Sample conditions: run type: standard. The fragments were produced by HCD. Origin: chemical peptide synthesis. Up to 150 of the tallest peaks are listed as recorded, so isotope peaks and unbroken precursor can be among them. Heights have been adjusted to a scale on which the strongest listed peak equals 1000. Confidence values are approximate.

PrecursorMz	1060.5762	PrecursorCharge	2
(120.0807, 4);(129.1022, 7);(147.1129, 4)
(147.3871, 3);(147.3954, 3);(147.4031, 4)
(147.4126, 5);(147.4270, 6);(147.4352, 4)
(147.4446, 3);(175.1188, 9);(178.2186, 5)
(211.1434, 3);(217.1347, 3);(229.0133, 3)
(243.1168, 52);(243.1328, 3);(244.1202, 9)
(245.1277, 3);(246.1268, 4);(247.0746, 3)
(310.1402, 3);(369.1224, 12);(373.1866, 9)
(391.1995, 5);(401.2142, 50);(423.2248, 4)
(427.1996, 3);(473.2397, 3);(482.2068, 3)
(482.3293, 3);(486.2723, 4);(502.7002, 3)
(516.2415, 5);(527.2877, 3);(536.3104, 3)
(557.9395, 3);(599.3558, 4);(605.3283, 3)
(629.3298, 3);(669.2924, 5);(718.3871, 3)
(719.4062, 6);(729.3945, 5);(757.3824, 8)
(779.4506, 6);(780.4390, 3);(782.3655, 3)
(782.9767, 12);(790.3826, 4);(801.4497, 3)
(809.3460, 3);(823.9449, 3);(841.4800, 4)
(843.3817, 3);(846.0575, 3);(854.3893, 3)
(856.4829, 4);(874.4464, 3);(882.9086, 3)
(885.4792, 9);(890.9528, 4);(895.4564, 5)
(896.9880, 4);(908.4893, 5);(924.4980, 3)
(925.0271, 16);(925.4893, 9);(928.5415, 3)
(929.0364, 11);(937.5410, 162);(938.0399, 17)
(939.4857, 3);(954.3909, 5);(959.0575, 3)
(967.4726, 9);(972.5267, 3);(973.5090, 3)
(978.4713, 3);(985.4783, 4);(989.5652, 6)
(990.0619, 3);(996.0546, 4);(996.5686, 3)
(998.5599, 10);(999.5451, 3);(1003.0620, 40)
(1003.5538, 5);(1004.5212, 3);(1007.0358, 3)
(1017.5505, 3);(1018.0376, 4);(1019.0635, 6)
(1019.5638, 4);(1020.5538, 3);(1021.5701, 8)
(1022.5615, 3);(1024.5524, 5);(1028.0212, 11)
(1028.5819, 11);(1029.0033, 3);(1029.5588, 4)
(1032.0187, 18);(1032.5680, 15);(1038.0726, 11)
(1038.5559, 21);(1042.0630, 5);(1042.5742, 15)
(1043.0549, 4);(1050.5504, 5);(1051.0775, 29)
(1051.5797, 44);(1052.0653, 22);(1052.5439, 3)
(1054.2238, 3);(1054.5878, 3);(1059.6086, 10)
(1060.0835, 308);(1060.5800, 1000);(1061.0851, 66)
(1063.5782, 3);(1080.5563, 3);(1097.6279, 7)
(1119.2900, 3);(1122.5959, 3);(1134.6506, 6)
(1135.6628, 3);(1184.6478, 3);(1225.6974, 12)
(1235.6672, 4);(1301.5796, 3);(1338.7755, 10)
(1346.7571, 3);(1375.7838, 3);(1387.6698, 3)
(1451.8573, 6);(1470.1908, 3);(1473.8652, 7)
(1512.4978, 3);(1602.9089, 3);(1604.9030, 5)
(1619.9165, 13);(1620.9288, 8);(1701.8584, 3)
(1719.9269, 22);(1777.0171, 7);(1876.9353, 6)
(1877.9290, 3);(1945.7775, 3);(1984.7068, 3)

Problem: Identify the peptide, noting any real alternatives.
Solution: DMPPDLLLQVLKQLDPER
ID confidence: 0.99

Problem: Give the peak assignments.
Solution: 175.1188 y1, 247.0746 b2, 310.1402 int(PPD), 401.2142 y3, 423.2248 int(PPDL), 516.2415 y4, 536.3104 int(PPDLL), 629.3298 y5, 669.2924 b6, 757.3824 y6, 782.3655 b7, 782.9767 y13^2, 885.4792 y7, 895.4564 b8, 928.5415 y16-H2O^2, 929.0364 y16-NH3^2, 937.5410 y16^2, 938.0399 y16^2 iso1, 973.5090 b17^2, 998.5599 y8, 1003.0620 y17^2, 1051.5797 parent-H2O^2, 1052.0653 parent-NH3^2, 1060.5800 parent^2, 1061.0851 parent^2 iso1, 1097.6279 y9, 1122.5959 b10, 1225.6974 y10, 1235.6672 b11, 1338.7755 y11, 1346.7571 b12-NH3, 1451.8573 y12, 1604.9030 b14, 1719.9269 b15, 1777.0171 y15